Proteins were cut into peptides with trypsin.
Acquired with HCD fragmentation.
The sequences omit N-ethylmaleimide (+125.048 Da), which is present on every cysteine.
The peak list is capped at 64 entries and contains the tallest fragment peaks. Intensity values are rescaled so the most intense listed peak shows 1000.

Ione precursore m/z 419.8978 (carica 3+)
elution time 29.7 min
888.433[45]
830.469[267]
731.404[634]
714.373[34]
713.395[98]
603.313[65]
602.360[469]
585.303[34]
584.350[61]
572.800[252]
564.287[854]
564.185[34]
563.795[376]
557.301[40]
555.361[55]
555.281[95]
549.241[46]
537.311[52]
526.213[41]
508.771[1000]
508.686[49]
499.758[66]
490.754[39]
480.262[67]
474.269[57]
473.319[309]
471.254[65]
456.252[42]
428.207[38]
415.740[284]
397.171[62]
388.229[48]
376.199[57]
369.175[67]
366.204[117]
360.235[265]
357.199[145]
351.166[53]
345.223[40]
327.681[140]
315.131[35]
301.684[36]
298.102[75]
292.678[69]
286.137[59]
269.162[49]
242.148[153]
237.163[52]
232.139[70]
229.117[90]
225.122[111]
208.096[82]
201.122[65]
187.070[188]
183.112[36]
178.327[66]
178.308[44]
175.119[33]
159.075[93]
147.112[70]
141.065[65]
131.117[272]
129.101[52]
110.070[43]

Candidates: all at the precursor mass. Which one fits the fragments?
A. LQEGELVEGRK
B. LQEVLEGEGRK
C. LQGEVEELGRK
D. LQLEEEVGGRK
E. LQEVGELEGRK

LQGEVEELGRK, choice C. Compare the matched b and y ions: 8 for A, 5 for B, 14 for C, 5 for D and 9 for E.

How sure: 99%
Interpreted peaks: 508.77 y9^2, 564.29 y10-NH3^2, 731.40 y6, 602.36 y5, 563.80 y10-H2O^2, 473.32 y4, 415.74 y7^2, 830.47 y7, 360.24 y3, 572.80 y10^2, 187.07 internal-GE, 242.15 b2, 357.20 y6-H2O^2, 366.20 y6^2, 225.12 b2-NH3, 713.40 y6-H2O, 159.08 internal-GE-CO, 229.12 internal-EV, 147.11 y1, 292.68 y5-H2O^2, 480.26 y8^2, 201.12 internal-EV-CO, 471.25 y8-H2O^2, 584.35 y5-H2O, 286.14 internal-GEV, 237.16 y4^2, 129.10 y1-H2O, 456.25 internal-ELGR, 301.68 y5^2, 315.13 internal-QGE, 714.37 y6-NH3